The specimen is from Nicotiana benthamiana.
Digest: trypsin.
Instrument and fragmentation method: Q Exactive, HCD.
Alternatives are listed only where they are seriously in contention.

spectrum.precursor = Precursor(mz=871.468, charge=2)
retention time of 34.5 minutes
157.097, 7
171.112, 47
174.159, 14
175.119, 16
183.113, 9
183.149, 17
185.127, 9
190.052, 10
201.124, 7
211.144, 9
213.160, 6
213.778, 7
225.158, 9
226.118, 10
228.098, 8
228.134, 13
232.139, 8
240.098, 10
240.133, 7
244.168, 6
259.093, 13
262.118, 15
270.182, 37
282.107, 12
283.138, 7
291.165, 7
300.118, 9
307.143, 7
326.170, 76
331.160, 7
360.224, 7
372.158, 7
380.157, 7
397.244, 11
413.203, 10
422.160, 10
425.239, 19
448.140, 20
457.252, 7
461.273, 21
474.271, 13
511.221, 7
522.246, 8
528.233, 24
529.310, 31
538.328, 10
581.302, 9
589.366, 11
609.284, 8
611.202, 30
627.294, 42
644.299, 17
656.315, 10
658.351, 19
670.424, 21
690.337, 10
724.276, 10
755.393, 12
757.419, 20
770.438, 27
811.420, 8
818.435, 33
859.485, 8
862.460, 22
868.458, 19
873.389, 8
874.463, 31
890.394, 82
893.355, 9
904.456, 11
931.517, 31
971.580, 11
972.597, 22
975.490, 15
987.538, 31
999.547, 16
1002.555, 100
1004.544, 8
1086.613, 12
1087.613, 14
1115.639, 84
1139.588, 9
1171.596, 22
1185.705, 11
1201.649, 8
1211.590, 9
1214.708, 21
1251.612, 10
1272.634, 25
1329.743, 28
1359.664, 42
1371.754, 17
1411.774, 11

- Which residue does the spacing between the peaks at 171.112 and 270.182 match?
  The two peaks differ by 99.070; this matches valine (V), residue mass 99.068.

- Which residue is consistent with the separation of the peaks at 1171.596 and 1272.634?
  Observed 101.038, residue mass 101.048, matched to threonine (T).

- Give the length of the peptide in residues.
  Length: 17 residues.

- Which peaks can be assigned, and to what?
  [(175.12, "y1"), (232.14, "y2"), (529.31, "y5"), (658.35, "y6"), (757.42, "y7"), (999.55, "y9"), (1171.60, "y11"), (1272.63, "y12"), (1359.66, "y13"), (171.11, "b2"), (270.18, "b3"), (862.46, "prec-H2O++")]

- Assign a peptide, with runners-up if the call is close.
  VAVLSTGDELVEPTVGR
Assignment confidence: 0.99
Alternatives: none close